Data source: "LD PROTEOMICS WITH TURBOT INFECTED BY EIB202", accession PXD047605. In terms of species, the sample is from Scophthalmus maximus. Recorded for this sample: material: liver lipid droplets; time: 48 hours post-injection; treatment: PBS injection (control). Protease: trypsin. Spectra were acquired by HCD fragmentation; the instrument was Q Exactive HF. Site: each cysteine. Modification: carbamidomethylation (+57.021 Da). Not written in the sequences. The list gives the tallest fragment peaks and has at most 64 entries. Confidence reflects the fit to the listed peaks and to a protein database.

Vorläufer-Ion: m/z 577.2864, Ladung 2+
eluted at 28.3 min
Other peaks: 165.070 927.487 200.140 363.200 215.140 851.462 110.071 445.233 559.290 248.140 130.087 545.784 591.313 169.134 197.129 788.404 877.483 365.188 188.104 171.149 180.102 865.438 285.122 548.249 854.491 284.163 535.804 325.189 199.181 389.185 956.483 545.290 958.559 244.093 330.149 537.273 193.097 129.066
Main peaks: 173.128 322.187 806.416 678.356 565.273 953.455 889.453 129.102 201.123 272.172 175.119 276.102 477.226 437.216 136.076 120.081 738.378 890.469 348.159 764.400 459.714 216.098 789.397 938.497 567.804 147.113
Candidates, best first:
#1 SLM(ox)QLQDFR (very strong)
Modifications: oxidation on M3; Chemical formula: C49H80N14O16S; Calculated monoisotopic mass: 1152.5597 Da; Precursor error: -1.3 ppm; Matched intensity: 59%; Precursor neutral mass: 1152.558 Da
Identified fragments:
a2 173.13
y2 322.19
y6 806.42
y5 678.36
y4 565.27
y7 953.46
y7-CH4SO 889.45
b2 201.12
y1 175.12
int. M(ox)Q 276.10
y7 2+ 477.23
y3 437.22
immonium F 120.08
b3 348.16
int. QD-CO 216.10
y6-NH3 789.40
y7-CH4SO 2+ 445.23
y6-H2O 788.40
y4-NH3 548.25
b3-CH4SO 284.16
int. LM(ox)Q 389.19
p-CH4SO 2+ 545.29
int. QD 244.09
b3-H2O 330.15